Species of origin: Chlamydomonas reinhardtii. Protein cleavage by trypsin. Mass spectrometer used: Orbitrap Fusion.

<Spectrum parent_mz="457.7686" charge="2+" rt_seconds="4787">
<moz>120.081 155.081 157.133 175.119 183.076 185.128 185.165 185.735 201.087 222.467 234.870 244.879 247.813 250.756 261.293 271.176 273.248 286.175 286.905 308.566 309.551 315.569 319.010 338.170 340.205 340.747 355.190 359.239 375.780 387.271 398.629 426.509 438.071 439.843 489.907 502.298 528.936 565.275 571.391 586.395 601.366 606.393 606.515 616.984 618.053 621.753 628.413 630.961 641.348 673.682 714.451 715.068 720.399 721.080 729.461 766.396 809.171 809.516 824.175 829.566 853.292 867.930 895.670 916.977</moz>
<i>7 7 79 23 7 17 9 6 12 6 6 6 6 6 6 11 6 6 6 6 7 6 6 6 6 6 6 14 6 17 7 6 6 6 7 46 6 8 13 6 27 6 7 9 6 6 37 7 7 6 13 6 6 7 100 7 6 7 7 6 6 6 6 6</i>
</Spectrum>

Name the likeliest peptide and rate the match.
EALVDLVR
Probability correct: 0.99

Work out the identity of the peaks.
175.119 y1
387.271 y3
502.298 y4
601.366 y5
714.451 y6
201.087 b2
641.348 b6
183.076 b2-H2O
286.175 a3

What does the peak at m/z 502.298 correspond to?
m/z 502.298 is identified as y4, representing the last 4 residues (DLVR), charge 1+.

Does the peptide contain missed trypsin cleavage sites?
Missed cleavages: none.